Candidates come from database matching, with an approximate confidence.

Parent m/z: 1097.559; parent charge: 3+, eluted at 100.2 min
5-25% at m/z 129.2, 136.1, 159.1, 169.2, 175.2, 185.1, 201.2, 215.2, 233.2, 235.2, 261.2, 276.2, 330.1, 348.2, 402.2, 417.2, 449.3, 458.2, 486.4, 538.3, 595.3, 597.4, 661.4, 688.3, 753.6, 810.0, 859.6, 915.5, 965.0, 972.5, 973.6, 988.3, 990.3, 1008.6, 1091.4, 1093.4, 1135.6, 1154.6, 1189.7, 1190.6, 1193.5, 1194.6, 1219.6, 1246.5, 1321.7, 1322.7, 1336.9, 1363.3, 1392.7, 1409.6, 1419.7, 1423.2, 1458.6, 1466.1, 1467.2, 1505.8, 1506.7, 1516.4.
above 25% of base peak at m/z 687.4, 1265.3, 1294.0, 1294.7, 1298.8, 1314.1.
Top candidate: LFSFAESAEENGYQVIIAGAGGAAHLPGMIAAK
Conf.: confident
Modifications: none
Formula: C148H228N38O45S
Calculated mass: 3289.6441 Da
Bonds covered: 14 of 32
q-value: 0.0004
Precursor neutral mass: 3289.655 Da
Marked peaks: 1298.8 [y_27 2+]; 1294.0 [b_26-H2O 2+ or b_26-NH3 2+]; 687.4 [y_7]; 129.2 [y_1-H2O]; 1392.7 [y_16]; 1219.6 [y_25 2+]; 1093.4 [b_10-H2O]; 1321.7 [y_15]; 233.2 [a_2]; 1363.3 [y_28 2+]; 1322.7 [y_15 isotope]; 1193.5 [y_13]; 261.2 [b_2]; 688.3 [y_7 isotope]; 136.1 [Imm-Y]; 661.4 [y_15 2+]; 348.2 [b_3]; 1008.6 [y_10]; 1194.6 [y_13 isotope]; 330.1 [b_3-H2O]; 1505.8 [y_17]; 753.6 [y_17 2+]; 810.0 [y_18 2+]; 201.2 [y_2-NH3]; 597.4 [y_13 2+]; 538.3 [a_5]; 859.6 [y_19 2+]; 402.2 [y_4]

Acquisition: The digesting enzyme was trypsin. Instrument: Orbitrap Fusion; fragmentation: HCD. Expect fragment mass errors of up to 0.5 m/z.